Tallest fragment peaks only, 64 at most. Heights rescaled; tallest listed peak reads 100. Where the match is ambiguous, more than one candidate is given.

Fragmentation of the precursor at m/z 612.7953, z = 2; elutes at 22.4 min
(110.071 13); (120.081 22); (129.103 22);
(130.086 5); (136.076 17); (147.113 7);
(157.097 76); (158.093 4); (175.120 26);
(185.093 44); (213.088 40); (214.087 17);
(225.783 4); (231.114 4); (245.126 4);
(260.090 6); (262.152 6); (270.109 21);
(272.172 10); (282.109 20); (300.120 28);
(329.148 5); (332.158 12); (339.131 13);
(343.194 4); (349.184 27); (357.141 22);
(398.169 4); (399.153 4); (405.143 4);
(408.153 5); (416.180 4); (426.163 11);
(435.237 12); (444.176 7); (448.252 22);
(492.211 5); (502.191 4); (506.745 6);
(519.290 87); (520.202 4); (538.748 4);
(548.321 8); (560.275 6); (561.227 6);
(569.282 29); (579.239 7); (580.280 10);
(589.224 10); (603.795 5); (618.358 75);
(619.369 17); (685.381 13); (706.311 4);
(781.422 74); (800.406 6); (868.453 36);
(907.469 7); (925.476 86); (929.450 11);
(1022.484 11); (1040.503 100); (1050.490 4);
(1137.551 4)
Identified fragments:
* 136.076 = Imm-Y
* 157.097 = a(2)
* 158.093 = y(1)-NH3
* 175.120 = y(1)
* 185.093 = b(2)
* 213.088 = int(PD)
* 245.126 = y(2)-NH3
* 260.090 = int(DGS)
* 262.152 = y(2)
* 270.109 = int(PDG)
* 282.109 = b(3)-H2O
* 300.120 = b(3)
* 329.148 = a(4)
* 332.158 = y(3)-NH3
* 339.131 = b(4)-H2O
* 349.184 = y(3)
* 357.141 = b(4)
* 416.180 = a(5)
* 426.163 = b(5)-H2O
* 444.176 = b(5)
* 448.252 = y(4)
* 519.290 = y(5)
* 520.202 = int(PDGSY)
* 560.275 = y(11)-H2O++
* 569.282 = y(11)++
* 589.224 = b(6)-H2O
* 603.795 = precursor-H2O++
* 618.358 = y(6)
* 706.311 = b(7)
* 781.422 = y(7)
* 868.453 = y(8)
* 907.469 = y(9)-H2O
* 925.476 = y(9)
* 1022.484 = y(10)-H2O
* 1040.503 = y(10)
* 1137.551 = y(11)
What it could be:
- SPDGSYVAVSSR: 0.99
Modifications: none; Molecular formula: C51H81N15O20; Calculated monoisotopic mass: 1223.5782 Da; Share of listed intensity explained: 80%; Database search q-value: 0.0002; Precursor neutral mass: 1223.576 Da; Stretches of unproven order: none
Probable second peptide in the scan: FM(+15.99)EDHIYPR (2+), giving y(2) 272.172, y(3) 435.237, y(4) 548.321, y(5) 685.381, y(6) 800.406, y(7) 929.450

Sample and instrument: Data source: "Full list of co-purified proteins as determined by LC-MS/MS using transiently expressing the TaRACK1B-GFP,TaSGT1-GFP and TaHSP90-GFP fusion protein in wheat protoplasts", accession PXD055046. Sample organism: Triticum aestivum. Sample details: material: protoplasts; genotype: transient expression of TaSGT1-GFP; treatment: bait TaSGT1-GFP; time: 16 h after transfection; extract: immunoprecipitation eluate. The proteins had been digested by trypsin. The fragments were produced by HCD.